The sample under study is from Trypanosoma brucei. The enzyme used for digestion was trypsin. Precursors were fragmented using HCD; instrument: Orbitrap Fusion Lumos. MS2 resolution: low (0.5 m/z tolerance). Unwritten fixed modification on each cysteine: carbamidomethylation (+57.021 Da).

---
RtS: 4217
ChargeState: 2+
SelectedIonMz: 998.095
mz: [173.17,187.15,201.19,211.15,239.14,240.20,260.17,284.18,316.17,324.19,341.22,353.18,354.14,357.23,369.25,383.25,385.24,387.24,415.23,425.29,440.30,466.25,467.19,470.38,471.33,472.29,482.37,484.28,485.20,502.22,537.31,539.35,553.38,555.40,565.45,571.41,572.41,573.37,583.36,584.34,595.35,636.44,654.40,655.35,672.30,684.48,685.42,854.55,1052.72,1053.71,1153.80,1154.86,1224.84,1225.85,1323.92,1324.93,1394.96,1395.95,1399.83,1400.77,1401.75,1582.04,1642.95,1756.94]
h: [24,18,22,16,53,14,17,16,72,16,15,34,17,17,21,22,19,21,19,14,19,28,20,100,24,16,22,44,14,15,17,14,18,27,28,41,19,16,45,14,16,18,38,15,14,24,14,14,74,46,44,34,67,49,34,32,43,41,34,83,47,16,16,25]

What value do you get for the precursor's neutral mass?
Neutral mass = 2 × (m/z − 1.00728) = 1994.175 Da.

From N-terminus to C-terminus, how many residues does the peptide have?
It contains 20 residues.

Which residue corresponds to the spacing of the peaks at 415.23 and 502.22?
Here the gap is 86.99, a match for serine (S) with its residue mass of 87.03.

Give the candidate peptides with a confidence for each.
TVDVSVAVATPTGLITPIIK [firm, 99%]

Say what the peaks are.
[(173.17, "a2"), (201.19, "b2"), (260.17, "y2"), (316.17, "b3"), (387.24, "a4"), (415.23, "b4"), (470.38, "y4"), (471.33, "y4 isotope"), (484.28, "b5-H2O"), (485.20, "b5-H2O isotope"), (502.22, "b5"), (553.38, "y5-H2O"), (571.41, "y5"), (572.41, "y5 isotope"), (583.36, "b6-H2O"), (584.34, "b6-H2O isotope"), (654.40, "b7-H2O"), (655.35, "b7-H2O isotope"), (672.30, "b7"), (684.48, "y6"), (685.42, "y6 isotope"), (854.55, "y8"), (1052.72, "y10"), (1053.71, "y10 isotope"), (1153.80, "y11"), (1154.86, "y11 isotope"), (1224.84, "y12"), (1225.85, "y12 isotope"), (1323.92, "y13"), (1324.93, "y13 isotope"), (1394.96, "y14"), (1395.95, "y14 isotope")]

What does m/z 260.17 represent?
You are looking at y2 at m/z 260.17, which corresponds to the last 2 residues (IK), charge 1+.